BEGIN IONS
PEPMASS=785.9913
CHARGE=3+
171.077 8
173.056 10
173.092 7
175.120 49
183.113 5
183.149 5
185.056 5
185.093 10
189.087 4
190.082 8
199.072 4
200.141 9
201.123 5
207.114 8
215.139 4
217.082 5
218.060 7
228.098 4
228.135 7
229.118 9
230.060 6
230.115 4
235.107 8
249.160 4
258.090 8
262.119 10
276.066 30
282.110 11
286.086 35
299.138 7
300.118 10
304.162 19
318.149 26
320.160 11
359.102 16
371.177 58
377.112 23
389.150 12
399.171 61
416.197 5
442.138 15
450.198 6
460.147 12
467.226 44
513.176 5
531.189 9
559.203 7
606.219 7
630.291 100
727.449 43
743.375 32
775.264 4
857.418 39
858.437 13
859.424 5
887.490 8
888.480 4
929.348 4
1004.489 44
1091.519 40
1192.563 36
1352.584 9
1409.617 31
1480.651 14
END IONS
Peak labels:
ion	m/z
y4	630.291
b4	399.171
a4	371.177
y1	175.120
y3	467.226
y7	1004.489
y8	1091.519
y6	857.418
y9	1192.563
b3	286.086
y5	743.375
y11	1409.617
int. C(cam)D	276.066
int. C(cam)DT	377.112
y2	304.162
int. C(cam)DT-H2O	359.102
y12	1480.651
int. IC(cam)D	389.150
int. FN	262.119
int. NI-CO	200.141
y10	1352.584
int. SF	235.107
int. SF-CO	207.114
a3	258.090
int. TS-H2O	171.077
int. GC(cam)	218.060
b5	559.203
int. TA	173.092
int. NI	228.135
y3-NH3	450.198
int. DT	217.082
int. AAIC(cam)	416.197
int. TAG	230.115
b9-H2O	929.348
int. TS	189.087
int. DT-H2O	199.072
Assignment: C(pyrocam)AAIC(cam)DTTAGC(cam)TSFNIYYER
Posterior probability: 70%
Measured neutral mass: 2354.952 Da

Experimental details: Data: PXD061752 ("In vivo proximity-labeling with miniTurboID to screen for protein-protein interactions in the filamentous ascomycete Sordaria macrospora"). Sample origin: Sordaria macrospora. The sample: material: mycelium, biotin affinity-enriched proteins; medium: Biomalt maize medium. Digestion protease: trypsin. Mass spectrometer: Q Exactive HF. Fragment m/z values are singly charged equivalents where a charge could be assigned, and as recorded otherwise.